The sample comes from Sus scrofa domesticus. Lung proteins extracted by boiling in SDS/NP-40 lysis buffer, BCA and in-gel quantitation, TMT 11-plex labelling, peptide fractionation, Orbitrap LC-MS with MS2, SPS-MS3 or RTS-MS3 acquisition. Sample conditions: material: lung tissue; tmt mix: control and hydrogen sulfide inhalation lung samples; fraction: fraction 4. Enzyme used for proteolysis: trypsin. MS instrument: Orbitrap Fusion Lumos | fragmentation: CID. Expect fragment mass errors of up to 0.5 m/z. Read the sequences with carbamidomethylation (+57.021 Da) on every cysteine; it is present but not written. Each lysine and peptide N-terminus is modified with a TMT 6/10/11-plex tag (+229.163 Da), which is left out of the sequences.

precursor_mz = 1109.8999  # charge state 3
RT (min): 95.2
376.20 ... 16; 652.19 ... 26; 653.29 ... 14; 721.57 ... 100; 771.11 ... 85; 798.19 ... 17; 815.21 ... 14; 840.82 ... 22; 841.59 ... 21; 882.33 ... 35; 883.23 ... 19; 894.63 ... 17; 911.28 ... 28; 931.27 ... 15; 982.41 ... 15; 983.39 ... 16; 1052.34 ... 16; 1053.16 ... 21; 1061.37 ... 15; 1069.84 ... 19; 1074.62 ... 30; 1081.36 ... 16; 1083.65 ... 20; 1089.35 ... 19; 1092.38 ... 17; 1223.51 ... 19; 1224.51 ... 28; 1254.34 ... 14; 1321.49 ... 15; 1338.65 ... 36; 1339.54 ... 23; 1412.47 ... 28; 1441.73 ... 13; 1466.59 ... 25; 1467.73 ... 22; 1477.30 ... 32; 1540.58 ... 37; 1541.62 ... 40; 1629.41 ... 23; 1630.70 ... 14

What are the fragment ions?
721.57 b11^2+
771.11 b12^2+
1541.62 b12 13C
1540.58 b12
1338.65 b22^2+ or y9
882.33 y5
911.28 b6
1224.51 y8
1412.47 b23^2+
652.19 y3
1466.59 y10
1629.41 y11
1467.73 y10 13C
840.82 b14-H2O^2+
1223.51 b20^2+
883.23 y5 13C
798.19 b5
894.63 y13^2+
1092.38 y7-H2O
1052.34 b17^2+
376.20 y1
982.41 b7
1321.49 y9-NH3
931.27 b15^2+
815.21 y11^2+
653.29 y3 13C
1441.73 b11

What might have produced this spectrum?
NDPEILAMTNLVSAYQNNDITEFEK
Posterior probability: 99%

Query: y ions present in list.
y1, y3, y5, y8, y10, y11 and y13.